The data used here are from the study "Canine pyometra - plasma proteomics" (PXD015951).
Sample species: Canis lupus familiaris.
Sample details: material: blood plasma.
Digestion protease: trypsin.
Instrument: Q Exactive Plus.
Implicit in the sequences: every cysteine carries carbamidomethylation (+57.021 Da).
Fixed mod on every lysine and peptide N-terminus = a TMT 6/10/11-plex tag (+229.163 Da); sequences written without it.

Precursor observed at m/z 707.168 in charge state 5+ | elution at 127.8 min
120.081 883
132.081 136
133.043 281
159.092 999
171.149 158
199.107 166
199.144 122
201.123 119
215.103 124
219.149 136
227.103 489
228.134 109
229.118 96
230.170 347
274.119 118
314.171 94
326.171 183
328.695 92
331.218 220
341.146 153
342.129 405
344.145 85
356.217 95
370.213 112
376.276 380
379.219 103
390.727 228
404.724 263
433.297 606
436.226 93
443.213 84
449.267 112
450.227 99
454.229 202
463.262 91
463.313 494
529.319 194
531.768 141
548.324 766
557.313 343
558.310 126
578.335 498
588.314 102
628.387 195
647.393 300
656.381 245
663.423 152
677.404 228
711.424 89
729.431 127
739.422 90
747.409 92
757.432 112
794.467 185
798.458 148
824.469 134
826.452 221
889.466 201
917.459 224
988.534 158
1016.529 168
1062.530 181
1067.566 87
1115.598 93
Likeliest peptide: TPEVTCVVVDLDPEDPEVQISWFVDGK, 99%
Modifications: only the fixed ones
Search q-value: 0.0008
Order not fixed by the main ion series: P2-E3, V9-I20, S21-W22
Explained peaks:
120.081 883 imm. F
132.081 136 unknown
133.043 281 imm. C(cam)
159.092 999 imm. W
171.149 158 VV-CO internal
199.107 166 PE-CO internal
199.144 122 VV internal
201.123 119 VT internal
215.103 124 VD internal
219.149 136 unknown
227.103 489 PE internal
228.134 109 VQ internal
229.118 96 EV internal
230.170 347 whole tag
274.119 118 SW internal
314.171 94 VVD internal
326.171 183 PEV internal
328.695 92 unknown
331.218 220 b(1)
341.146 153 unknown
342.129 405 DPE internal
344.145 85 DLD internal
356.217 95 unknown
370.213 112 unknown
376.276 380 y(1)
379.219 103 unknown
390.727 228 unknown
404.724 263 unknown
433.297 606 y(2)
436.226 93 unknown
443.213 84 VDLD internal
449.267 112 unknown
450.227 99 unknown
454.229 202 PEVQ internal
463.262 91 unknown
463.313 494 unknown
529.319 194 a(3)
531.768 141 unknown
548.324 766 y(3)
557.313 343 b(3)
558.310 126 unknown
578.335 498 unknown
588.314 102 unknown
628.387 195 a(4)
647.393 300 y(4)
656.381 245 b(4)
663.423 152 unknown
677.404 228 unknown
711.424 89 unknown
729.431 127 a(5)
739.422 90 b(5)-H2O
747.409 92 unknown
757.432 112 b(5)
794.467 185 y(5)
798.458 148 unknown
824.469 134 unknown
826.452 221 unknown
889.466 201 a(6)
917.459 224 b(6)
988.534 158 a(7)
1016.529 168 b(7)
1062.530 181 unknown
1067.566 87 y(7)
1115.598 93 b(8)